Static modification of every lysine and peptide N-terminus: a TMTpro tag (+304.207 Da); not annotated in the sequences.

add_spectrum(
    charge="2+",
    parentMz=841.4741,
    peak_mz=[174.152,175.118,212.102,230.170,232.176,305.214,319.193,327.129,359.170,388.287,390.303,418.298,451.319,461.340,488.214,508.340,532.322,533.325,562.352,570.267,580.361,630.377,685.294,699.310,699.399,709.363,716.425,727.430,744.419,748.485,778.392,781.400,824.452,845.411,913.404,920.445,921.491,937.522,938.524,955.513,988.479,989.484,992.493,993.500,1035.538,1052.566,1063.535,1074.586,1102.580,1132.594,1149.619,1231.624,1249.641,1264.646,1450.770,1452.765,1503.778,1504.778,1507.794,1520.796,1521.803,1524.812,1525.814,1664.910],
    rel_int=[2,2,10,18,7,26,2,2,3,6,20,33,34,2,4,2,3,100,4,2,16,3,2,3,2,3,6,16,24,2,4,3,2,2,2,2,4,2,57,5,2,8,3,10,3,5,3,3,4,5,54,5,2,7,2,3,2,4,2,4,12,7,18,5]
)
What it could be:
1) IDPNPNFEK (confident, 99%)
Mods: only the fixed ones
Precursor error: +0.3 ppm
Cleavages seen: 7 of 8
Observed mass: 1680.934 Da
Fragment matches:
212.10  int(PN)
305.21  cleaved tag
327.13  int(DPN)
359.17  int(PNF)
390.30  a1+
418.30  b1+
451.32  y1+
488.21  int(PNFE)
533.33  b2+
562.35  y2-H2O+
570.27  int(PNPNF)
580.36  y2+
630.38  b3+
699.31  int(PNPNFE)
716.43  a4+
727.43  y3+
744.42  b4+
824.45  b5-NH3+
921.49  y5-NH3+
938.52  y5+
955.51  b6+
1035.54  y6-NH3+
1052.57  y6+
1074.59  a7+
1102.58  b7+
1132.59  y7-NH3+
1149.62  y7+
1231.62  b8+
1264.65  y8+

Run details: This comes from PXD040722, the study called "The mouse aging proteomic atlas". The material is from Mus musculus. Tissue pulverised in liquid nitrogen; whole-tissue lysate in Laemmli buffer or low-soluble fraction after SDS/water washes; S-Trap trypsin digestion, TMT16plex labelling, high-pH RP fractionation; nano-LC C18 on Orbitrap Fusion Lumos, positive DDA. The sample was digested using trypsin. The data come from Orbitrap Fusion Lumos.